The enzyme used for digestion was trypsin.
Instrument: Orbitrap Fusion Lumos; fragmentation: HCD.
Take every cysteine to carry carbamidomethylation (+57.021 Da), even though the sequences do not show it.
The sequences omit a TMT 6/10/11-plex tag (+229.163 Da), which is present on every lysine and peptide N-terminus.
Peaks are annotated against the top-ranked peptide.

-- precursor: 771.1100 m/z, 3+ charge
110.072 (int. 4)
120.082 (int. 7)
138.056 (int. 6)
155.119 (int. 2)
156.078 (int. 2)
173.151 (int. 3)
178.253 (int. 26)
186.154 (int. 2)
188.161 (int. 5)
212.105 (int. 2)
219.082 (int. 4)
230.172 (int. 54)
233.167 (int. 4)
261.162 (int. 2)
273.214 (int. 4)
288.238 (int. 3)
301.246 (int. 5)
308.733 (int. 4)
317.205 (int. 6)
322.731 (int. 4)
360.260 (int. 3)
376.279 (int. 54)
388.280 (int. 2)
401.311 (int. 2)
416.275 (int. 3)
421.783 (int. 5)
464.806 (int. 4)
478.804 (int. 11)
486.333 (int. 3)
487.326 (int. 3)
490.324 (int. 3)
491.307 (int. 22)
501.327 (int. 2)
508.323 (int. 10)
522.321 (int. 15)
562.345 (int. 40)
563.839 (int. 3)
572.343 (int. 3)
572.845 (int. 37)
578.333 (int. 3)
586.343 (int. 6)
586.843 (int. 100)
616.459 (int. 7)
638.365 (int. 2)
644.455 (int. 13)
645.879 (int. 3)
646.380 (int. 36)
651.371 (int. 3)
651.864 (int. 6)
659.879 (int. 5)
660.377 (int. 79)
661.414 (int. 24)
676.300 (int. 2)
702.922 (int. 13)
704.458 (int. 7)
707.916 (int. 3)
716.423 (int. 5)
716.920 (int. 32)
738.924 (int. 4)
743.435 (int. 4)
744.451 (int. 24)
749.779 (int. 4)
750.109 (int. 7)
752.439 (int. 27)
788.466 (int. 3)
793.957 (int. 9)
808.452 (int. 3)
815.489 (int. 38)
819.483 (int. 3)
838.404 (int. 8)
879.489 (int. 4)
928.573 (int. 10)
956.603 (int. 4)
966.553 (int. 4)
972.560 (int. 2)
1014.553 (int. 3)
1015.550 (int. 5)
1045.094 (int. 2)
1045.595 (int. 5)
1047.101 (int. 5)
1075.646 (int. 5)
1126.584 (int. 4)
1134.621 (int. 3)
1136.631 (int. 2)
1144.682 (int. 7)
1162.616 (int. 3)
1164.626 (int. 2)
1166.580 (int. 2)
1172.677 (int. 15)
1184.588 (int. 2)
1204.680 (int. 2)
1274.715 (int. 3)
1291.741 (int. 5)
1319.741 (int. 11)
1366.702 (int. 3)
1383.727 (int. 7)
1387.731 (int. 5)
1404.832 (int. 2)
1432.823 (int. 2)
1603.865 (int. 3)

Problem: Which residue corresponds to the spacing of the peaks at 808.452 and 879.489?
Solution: The gap comes to 71.037. The residue that fits is alanine (A), residue mass 71.037.

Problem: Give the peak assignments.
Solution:
* 376.28 = y1
* 491.31 = y2
* 562.35 = y3
* 661.41 = y4
* 808.45 = y5
* 879.49 = y6
* 644.46 = b2
* 322.73 = b2^2
* 421.78 = b4^2
* 956.60 = b5
* 478.80 = b5^2
* 522.32 = b6^2
* 1172.68 = b7
* 586.84 = b7^2
* 1319.74 = b8
* 660.38 = b8^2
* 1432.82 = b9
* 716.92 = b9^2
* 752.44 = b10^2
* 744.45 = y5-CH4SO
* 815.49 = y6-CH4SO
* 928.57 = y7-CH4SO
* 1075.65 = y8-CH4SO
* 1204.68 = y9-CH4SO
* 1603.87 = y13-CH4SO
* 578.33 = b7-NH3^2
* 651.37 = b8-H2O^2
* 651.86 = b8-NH3^2
* 707.92 = b9-H2O^2
* 743.44 = b10-H2O^2
* 616.46 = a2
* 1144.68 = a7
* 1404.83 = a9
* 749.78 = precursor-CH4SO^3
* 219.08 = internal-AM(ox)
* 233.17 = internal-FI-CO
* 261.16 = internal-FI
* 676.30 = internal-PTNSEF
* 120.08 = immonium F
* 230.17 = tag ion
* 750.11 = precursor-CH4SO^3 isotope

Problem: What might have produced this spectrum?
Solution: GKPTNSEFIAM(ox)VADK
P(correct): 0.99
Other possibilities: -